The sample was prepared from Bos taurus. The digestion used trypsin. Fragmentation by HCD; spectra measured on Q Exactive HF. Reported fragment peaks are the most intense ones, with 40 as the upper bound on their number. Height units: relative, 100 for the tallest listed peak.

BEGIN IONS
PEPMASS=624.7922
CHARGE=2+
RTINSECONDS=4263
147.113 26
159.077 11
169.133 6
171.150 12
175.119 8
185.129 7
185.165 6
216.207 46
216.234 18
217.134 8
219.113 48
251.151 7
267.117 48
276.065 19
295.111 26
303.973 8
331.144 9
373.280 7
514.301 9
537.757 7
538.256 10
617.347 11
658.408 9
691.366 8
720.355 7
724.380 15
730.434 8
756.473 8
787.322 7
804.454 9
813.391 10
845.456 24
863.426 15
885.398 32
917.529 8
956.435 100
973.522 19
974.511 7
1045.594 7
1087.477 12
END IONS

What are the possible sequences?
DC[+57.0215]QDLEDLIK
ID confidence: 99%

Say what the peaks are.
y1 +K 147.113
y3 +LI 373.280
y5 +ED 617.347
y6 +L 730.434
y7 +D 845.456
y8 +Q 973.522
b2 +DC[+57.0215] 276.065

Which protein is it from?
Spectrin repeat containing nuclear envelope protein 1 (SYNE1, F1MXF3), residues 1285 to 1294.